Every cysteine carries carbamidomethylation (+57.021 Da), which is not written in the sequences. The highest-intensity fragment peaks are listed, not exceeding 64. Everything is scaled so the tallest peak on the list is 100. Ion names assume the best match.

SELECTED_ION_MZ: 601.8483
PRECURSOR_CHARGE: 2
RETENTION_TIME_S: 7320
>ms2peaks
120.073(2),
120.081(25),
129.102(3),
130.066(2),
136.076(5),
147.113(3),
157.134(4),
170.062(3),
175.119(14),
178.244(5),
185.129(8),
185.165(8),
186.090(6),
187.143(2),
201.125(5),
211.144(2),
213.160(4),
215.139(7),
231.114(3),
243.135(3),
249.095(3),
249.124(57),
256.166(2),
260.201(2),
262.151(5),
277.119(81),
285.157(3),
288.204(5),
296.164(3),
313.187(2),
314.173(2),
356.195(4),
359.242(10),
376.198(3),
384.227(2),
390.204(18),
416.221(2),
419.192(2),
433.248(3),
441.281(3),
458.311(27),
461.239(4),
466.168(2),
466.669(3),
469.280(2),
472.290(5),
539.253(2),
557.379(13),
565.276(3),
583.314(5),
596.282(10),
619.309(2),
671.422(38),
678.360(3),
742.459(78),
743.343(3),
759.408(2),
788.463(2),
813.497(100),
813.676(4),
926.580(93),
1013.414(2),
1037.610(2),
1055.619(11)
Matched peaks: 175.12 y1 +R, 288.20 y2 +L, 359.24 y3 +A, 458.31 y4 +V, 557.38 y5 +V, 671.42 y6 +N, 742.46 y7 +A, 813.50 y8 +A, 926.58 y9 +L, 1055.62 y10 +E, 277.12 b2 +FE, 390.20 b3 +L, 461.24 b4 +A, 441.28 y4-NH3, 1037.61 y10-H2O, 249.12 a2, 433.25 a4, 157.13 int LA-CO, 185.13 int LA, 186.09 int AN, 215.14 int EL-CO, 243.14 int EL, 256.17 int LAA, 285.16 int ANV, 296.16 int ELA-H2O, 313.19 int NVV, 314.17 int ELA, 356.20 int AANV, 384.23 int ANVV, 120.08 F immonium
Proposed peptide: FELAANVVALR (prob. 99%)
Modifications: none; Monoisotopic mass: 1201.6819 Da; Precursor error: +0.1 ppm; Matched intensity: 85%; Order taken from the database: none

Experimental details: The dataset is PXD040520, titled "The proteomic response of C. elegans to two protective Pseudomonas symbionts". Sample origin: Caenorhabditis elegans. Sample details: material: whole body; genotype: wild type; treatment: Pseudomonas lurida MYb11; time: 12 h post L4 (young adult); medium: peptone-free medium plates. Proteolysis was carried out with trypsin. Recorded with HCD fragmentation (instrument: Orbitrap Fusion Lumos).